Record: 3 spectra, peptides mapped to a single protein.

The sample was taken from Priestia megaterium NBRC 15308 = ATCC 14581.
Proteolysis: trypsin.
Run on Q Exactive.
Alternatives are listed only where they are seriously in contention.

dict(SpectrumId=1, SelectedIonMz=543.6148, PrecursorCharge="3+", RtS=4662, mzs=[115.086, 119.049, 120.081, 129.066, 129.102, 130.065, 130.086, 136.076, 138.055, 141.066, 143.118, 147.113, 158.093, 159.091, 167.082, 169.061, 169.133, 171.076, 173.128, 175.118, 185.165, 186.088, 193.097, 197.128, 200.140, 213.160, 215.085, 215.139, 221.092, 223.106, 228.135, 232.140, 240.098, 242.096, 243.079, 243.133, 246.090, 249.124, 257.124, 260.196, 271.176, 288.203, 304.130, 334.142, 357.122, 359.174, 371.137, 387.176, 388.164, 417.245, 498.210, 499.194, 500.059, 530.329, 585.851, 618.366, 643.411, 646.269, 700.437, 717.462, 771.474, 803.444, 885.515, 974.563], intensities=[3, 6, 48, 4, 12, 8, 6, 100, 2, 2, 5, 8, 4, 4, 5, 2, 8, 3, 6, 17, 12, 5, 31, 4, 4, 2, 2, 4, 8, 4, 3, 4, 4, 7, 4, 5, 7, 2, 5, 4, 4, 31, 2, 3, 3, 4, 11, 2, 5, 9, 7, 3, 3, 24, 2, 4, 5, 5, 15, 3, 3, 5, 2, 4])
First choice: GYTSYTANAGLLELR
Confidence: 99%
Labelled peaks: 129.066 [int AG], 136.076 [Y immonium], 158.093 [y_1-NH3], 175.118 [y_1], 186.088 [int AN], 193.097 [a_2], 215.139 [int LE-CO], 221.092 [b_2], 243.133 [int LE], 257.124 [int ANA], 271.176 [y_2-NH3], 288.203 [y_2], 304.130 [b_3-H2O], 417.245 [y_3], 530.329 [y_4], 643.411 [y_5], 700.437 [y_6], 771.474 [y_7], 885.515 [y_8]

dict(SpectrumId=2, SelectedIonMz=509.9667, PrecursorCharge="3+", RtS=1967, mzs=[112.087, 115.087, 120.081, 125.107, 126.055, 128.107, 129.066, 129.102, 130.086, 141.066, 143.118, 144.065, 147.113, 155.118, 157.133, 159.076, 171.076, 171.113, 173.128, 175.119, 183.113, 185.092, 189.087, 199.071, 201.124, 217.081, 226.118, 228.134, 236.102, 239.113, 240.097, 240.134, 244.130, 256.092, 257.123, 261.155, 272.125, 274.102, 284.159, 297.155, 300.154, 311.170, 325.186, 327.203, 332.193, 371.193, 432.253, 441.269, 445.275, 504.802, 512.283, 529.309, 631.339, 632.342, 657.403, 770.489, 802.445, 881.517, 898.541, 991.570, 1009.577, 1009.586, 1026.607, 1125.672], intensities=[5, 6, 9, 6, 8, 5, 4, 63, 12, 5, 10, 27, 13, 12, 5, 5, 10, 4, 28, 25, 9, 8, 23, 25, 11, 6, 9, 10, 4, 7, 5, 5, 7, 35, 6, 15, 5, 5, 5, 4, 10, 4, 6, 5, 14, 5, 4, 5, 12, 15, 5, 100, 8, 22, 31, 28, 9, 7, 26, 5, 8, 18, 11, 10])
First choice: LSTTVQQLKPSGIR
Confidence: 99%
Labelled peaks: 112.087 [R-NH3 immonium], 173.128 [a_2], 175.119 [y_1], 183.113 [b_2-H2O], 201.124 [b_2], 284.159 [b_3-H2O], 432.253 [y_4], 441.269 [y_8-NH3^2+], 504.802 [y_9-H2O^2+], 512.283 [y_5-NH3], 529.309 [y_5], 657.403 [y_6], 770.489 [y_7], 881.517 [y_8-NH3], 898.541 [y_8], 1009.577 [y_9-NH3], 1026.607 [y_9], 1125.672 [y_10]
Probably co-isolated: DTGLGEIANK, 2+, precursor 509.26. Ions: 147.113 [y_1], 217.081 [b_2], 261.155 [y_2], 274.102 [b_3], 332.193 [y_3], 445.275 [y_4], 631.339 [y_6]

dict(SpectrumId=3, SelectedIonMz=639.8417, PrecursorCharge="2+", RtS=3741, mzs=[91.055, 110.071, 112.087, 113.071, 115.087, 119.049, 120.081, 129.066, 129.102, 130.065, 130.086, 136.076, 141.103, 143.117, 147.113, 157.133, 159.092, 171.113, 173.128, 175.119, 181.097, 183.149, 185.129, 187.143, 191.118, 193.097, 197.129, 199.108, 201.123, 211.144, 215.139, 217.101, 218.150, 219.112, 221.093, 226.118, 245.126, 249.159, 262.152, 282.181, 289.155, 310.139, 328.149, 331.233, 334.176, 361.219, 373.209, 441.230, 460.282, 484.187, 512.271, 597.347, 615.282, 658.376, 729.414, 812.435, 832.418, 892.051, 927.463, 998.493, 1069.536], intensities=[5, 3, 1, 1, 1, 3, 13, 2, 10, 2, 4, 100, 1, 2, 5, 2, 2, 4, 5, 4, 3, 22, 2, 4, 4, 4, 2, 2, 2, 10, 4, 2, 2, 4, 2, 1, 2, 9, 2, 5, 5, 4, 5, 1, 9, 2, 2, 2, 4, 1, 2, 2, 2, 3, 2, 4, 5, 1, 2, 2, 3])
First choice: LGYICAPTEIAK
Confidence: 99%
Labelled peaks: 129.102 [y_1-H2O], 130.086 [y_1-NH3], 136.076 [Y immonium], 143.117 [a_2], 147.113 [y_1], 157.133 [int IA-CO], 171.113 [b_2], 181.097 [int PT-H2O], 185.129 [int IA], 193.097 [int GY-CO], 199.108 [int PT], 201.123 [y_2-NH3], 217.101 [int IC], 218.150 [y_2], 221.093 [int GY], 310.139 [int PTE-H2O], 328.149 [int PTE], 331.233 [y_3], 334.176 [b_3], 512.271 [int PTEIA], 658.376 [y_6], 729.414 [y_7], 832.418 [y_8]

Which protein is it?
Aminotransferase (BG04_1937, A0A0B6AGE5).

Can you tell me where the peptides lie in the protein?
LSTTVQQLKPSGIR (5-18), GYTSYTANAGLLELR (57-71), LGYICAPTEIAK (243-254).

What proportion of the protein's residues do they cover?
11% (41 of 386 residues).